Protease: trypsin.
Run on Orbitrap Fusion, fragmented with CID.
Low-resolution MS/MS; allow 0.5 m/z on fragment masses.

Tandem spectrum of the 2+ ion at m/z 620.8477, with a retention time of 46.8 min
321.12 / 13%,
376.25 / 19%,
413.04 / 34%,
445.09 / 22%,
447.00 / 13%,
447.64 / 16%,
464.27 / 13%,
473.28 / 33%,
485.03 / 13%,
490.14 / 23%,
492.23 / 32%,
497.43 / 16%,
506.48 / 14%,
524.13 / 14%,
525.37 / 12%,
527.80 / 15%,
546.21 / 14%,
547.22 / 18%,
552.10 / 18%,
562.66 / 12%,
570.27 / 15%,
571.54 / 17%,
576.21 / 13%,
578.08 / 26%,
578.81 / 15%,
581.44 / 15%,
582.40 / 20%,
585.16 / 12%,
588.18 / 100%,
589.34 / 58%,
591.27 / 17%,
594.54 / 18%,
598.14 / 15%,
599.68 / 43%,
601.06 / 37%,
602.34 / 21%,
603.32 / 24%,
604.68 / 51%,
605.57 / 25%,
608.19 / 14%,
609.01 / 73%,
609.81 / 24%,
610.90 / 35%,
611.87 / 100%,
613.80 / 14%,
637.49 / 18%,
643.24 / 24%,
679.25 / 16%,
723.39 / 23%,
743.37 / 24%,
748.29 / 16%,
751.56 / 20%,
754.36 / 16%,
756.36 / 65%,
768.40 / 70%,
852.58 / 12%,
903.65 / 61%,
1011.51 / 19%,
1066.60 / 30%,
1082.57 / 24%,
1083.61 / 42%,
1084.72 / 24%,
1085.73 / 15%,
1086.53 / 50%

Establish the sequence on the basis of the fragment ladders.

From precursor m/z 620.8477 and charge 2+, the neutral mass comes to 1239.681 Da.

b series, N-terminal residue first, counted from a proton (1.007):
b2 473.28: +472.27 = possibly D + Q, or E + N, or G + W, or R + S, after taking off the terminal +229.16
b? 643.24: +169.96 = possibly A + V, or G + L/I
b? 756.36: +113.12 = L/I
b? 903.65: +147.29 = F
b? 1066.60: +162.95 = Y
MH+ minus water minus the last b ion: 156.08 = R

Putting the steps together: [472.27][169.96]LFYR. This is not a full sequence. L is written for L/I.

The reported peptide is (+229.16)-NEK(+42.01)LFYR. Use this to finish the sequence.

472.27: (+229.16)-NE, 472.248 by calculation
169.96: K(+42.01), 170.106 by calculation
Its calculated mass is 1239.681 Da, and the precursor gives 1239.681.

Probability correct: 0.95
Matched peaks:
y2-NH3 321.12
b2 473.28
y4 598.14
parent-H2O++ 611.87
b3 643.24
b4 756.36
y5 768.40
b5 903.65
b6 1066.60